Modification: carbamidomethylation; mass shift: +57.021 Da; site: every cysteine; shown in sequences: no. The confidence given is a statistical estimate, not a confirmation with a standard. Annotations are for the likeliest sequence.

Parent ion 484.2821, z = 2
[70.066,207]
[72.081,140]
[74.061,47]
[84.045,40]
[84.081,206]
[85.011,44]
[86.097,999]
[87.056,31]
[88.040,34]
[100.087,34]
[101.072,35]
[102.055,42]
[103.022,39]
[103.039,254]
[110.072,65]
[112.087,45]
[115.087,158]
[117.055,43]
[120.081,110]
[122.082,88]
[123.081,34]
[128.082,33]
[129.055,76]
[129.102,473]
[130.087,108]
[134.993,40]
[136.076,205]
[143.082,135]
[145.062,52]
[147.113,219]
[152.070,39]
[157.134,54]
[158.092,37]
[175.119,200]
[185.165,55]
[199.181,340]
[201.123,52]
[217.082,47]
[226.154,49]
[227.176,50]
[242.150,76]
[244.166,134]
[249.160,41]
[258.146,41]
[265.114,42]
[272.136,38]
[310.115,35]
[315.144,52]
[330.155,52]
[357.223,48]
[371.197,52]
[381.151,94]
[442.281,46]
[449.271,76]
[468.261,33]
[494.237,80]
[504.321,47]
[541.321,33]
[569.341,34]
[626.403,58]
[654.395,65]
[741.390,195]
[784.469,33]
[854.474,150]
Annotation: y1 (147.113), y5 (569.341), y7 (741.390), y7²⁺ (371.197), y8 (854.474), b2 (227.176), y1-H2O (129.102), y1-NH3 (130.087), a2 (199.181), internal GDH (310.115), internal GDHA (381.151), imm T (74.061), imm K-NH3 (84.081), imm L/I (86.097), imm D (88.040), imm H (110.072)
ID: LLGDHALTK, probability 98%
Theoretical neutral mass: 966.5498 Da
Share of listed intensity explained: 48%
Backbone bonds with an ion: 4 of 8
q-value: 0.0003
Protein: Ribosome quality control complex subunit 1 (RQC1, Q05468)
Neutral mass: 966.550 Da

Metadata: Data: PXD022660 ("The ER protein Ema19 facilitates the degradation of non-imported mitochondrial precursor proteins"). Species in the dataset: Chlamydomonas reinhardtii and Saccharomyces cerevisiae. Protease used: trypsin. Acquired on Q Exactive HF. The software merged each recognised isotope cluster into one peak at charge 1.